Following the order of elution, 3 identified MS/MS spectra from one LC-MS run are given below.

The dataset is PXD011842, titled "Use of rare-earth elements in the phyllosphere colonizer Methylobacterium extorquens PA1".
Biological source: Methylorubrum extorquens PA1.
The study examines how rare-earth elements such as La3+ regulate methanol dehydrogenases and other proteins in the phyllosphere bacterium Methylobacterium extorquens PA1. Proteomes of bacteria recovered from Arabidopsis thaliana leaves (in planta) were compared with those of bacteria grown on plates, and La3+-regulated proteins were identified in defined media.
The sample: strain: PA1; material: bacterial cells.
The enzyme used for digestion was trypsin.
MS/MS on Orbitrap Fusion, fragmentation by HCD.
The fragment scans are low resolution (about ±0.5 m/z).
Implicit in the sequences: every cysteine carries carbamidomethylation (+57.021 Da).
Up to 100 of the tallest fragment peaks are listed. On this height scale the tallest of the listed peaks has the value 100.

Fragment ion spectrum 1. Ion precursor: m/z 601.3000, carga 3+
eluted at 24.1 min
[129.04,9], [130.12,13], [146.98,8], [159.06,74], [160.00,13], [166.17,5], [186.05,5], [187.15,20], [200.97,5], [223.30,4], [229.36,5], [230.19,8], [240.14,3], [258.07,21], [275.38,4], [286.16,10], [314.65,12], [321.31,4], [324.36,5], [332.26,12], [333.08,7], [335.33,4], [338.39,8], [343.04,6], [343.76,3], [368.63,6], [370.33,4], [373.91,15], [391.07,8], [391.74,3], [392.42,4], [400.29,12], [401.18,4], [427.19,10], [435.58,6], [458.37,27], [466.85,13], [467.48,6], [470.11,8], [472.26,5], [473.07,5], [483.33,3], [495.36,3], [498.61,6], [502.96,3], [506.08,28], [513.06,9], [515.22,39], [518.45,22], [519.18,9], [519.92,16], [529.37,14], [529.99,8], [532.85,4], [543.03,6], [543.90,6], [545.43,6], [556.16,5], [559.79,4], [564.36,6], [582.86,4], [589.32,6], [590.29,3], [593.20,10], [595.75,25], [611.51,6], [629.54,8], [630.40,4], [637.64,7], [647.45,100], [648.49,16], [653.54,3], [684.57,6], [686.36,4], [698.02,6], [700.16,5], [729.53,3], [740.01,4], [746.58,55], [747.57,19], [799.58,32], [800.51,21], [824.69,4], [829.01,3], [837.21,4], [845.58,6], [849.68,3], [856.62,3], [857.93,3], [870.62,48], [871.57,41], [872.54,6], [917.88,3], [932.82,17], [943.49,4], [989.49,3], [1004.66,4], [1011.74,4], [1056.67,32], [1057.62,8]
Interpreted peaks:
| m/z | ion |
|---|---|
| 647.45 | y6+ |
| 159.06 | Imm-W |
| 746.58 | y7+ |
| 870.62 | b9+ |
| 1056.67 | b10+ |
| 799.58 | b8+ |
| 595.75 | prec-H2O+++ |
| 518.45 | y5+ |
| 800.51 | b8+ iso1 |
| 747.57 | y7+ iso1 |
| 648.49 | y6+ iso1 |
| 519.92 | b10-H2O++ |
| 373.91 | y7++ or y10+++ |
| 466.85 | y8++ |
| 332.26 | y3+ |
| 314.65 | b6++ |
| 400.29 | b8++ |
| 629.54 | y6-H2O+ |
| 1057.62 | b10+ iso1 |
| 684.57 | b7+ |
| 275.38 | y2+ |
| 630.40 | y6-H2O+ iso1 |
| 729.53 | y7-NH3+ |
Proposed sequence: IARGDNGDAWVEADGKK (very high, 99%)
Modified residues: none | Elemental formula: C76H120N24O27 | Protein match: Chaperone protein DnaK (dnaK, A9W6R7)

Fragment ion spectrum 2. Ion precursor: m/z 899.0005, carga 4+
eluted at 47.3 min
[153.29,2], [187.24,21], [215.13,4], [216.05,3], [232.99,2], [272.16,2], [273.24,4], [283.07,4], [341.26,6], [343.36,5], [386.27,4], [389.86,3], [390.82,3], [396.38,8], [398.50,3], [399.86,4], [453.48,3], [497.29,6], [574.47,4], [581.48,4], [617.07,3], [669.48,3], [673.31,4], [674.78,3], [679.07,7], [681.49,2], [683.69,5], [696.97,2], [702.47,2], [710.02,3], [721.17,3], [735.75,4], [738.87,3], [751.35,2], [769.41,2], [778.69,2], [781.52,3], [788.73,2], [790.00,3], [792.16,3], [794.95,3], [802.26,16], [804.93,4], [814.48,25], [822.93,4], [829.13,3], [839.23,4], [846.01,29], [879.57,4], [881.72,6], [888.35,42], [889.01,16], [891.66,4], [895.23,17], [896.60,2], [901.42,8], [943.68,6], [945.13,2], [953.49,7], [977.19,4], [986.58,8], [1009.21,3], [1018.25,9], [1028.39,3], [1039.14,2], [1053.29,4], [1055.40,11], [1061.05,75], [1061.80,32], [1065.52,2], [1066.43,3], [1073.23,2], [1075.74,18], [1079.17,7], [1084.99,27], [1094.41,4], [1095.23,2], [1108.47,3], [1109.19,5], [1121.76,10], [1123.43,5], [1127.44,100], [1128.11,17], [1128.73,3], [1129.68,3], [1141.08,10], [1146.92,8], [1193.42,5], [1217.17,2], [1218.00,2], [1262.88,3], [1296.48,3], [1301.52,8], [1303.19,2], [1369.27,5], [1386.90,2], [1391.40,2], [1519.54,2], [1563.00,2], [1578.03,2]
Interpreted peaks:
| m/z | ion |
|---|---|
| 1127.44 | y36+++ |
| 1061.05 | y33+++ |
| 888.35 | b11-H2O+ |
| 187.24 | a2+ |
| 343.36 | b4+ |
| 896.60 | y9+ |
| 272.16 | b3+ |
| 1519.54 | b33++ |
Proposed sequence: TIGAAPGAVAPREPVTAPPPRPASVAPAPTPAARPAGR (high, 95%)
Modified residues: none | Elemental formula: C159H262N50O45 | Protein match: Translation initiation factor IF-2 (infB, B7KQJ8)

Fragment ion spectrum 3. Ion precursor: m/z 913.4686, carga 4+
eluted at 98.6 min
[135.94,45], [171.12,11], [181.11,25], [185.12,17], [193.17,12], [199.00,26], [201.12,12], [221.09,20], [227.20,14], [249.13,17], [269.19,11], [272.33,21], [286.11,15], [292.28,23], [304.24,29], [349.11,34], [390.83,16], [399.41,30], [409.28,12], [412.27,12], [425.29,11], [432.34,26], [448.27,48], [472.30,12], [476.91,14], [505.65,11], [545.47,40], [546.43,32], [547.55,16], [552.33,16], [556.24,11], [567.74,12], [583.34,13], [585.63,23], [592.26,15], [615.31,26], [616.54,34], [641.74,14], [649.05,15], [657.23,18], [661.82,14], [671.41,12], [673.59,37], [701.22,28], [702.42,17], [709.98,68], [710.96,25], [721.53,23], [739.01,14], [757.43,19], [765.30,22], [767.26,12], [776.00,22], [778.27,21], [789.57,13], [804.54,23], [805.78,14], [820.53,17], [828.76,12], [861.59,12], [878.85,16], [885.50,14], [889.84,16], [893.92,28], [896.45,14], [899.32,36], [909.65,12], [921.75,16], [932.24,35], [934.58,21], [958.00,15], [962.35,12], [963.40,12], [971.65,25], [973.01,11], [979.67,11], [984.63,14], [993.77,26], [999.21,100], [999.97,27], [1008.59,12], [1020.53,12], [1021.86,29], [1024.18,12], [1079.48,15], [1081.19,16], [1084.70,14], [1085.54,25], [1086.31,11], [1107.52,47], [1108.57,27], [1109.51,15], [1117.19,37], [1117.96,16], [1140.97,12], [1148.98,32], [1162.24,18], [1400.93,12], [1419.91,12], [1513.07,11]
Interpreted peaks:
| m/z | ion |
|---|---|
| 448.27 | b4+ |
| 1107.52 | y10+ |
| 135.94 | Imm-Y |
| 545.47 | y4+ |
| 673.59 | y6+ |
| 1117.19 | b22++ |
| 349.11 | a3+ |
| 616.54 | y5+ |
| 304.24 | y2+ |
| 893.92 | b18++ |
| 1108.57 | y10+ iso1 |
| 432.34 | y3+ |
| 971.65 | b20++ |
| 804.54 | y7+ |
| 721.53 | b7+ |
| 820.53 | b8+ |
| 249.13 | b2+ |
| 592.26 | b6+ |
| 1020.53 | y9+ |
Proposed sequence: FTQAGSEVSALLGRIPSAVGYQPTLSTDMGALQER (very high, 99%)
Modified residues: none | Elemental formula: C158H256N44O53S | Protein match: ATP synthase subunit beta (atpD, A0A1S1P256)